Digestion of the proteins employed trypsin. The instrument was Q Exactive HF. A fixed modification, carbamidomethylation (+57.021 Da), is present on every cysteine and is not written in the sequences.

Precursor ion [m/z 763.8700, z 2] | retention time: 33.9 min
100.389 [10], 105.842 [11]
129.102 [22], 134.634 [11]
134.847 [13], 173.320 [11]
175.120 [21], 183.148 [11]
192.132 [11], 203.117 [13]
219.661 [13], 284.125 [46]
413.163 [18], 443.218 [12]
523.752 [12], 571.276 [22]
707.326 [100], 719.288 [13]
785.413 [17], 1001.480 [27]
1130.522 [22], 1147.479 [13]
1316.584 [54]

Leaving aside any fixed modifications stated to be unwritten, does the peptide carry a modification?
No, there is none to report.

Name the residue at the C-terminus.
Arginine (R)

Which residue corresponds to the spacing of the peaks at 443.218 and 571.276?
The gap amounts to 128.058; the matching residue is glutamine (Q) at residue mass 128.059.

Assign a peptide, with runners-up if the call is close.
1. IPGEETDTIQHMR, 0.99

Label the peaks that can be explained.
175.120 y1, 183.148 a2, 284.125 int(PGE), 413.163 int(PGEE), 443.218 y3, 571.276 y4, 707.326 y12++, 785.413 y6, 1001.480 y8, 1130.522 y9, 1316.584 y11